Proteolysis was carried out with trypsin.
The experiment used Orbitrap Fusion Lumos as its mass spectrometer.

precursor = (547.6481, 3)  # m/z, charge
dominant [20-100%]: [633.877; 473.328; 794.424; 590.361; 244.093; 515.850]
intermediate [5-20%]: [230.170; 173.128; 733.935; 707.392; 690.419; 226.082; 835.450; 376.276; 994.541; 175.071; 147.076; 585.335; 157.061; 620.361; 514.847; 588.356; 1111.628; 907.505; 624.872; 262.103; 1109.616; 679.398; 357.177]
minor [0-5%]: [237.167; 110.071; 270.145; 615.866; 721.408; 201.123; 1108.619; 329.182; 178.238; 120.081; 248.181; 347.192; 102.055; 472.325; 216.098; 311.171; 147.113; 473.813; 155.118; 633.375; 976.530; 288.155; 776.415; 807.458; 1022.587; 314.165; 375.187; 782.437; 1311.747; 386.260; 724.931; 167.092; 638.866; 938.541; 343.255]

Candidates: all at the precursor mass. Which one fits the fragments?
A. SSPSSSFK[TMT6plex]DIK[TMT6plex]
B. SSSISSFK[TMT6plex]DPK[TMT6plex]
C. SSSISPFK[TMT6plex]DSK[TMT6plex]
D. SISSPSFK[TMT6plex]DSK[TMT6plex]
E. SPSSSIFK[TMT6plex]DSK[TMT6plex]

The answer is SSSISSFK[TMT6plex]DPK[TMT6plex], option B. Matches (b and y ions) = 3 for A, 11 for B, 8 for C, 5 for D and 1 for E.

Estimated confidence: firm, 99%
Ions assigned: 633.88 = y7++, 473.33 = y2+, 590.36 = y6++, 244.09 = b3-H2O+, 230.17 = cleaved tag, 173.13 = int. SI-CO, 733.94 = y9++, 707.39 = int. SFK[TMT6plex]D, 690.42 = y8++, 376.28 = y1+, 175.07 = b2+, 147.08 = a2+, 157.06 = b2-H2O+, 620.36 = int. FK[TMT6plex]D, 588.36 = y3+, 624.87 = y7-H2O++, 262.10 = b3+, 679.40 = int. SSFK[TMT6plex], 357.18 = b4-H2O+, 237.17 = y2++, 270.15 = int. SSI-H2O, 201.12 = int. SI, 120.08 = imm(F), 347.19 = a4+, 288.16 = int. SSI, 375.19 = b4+, 724.93 = y9-H2O++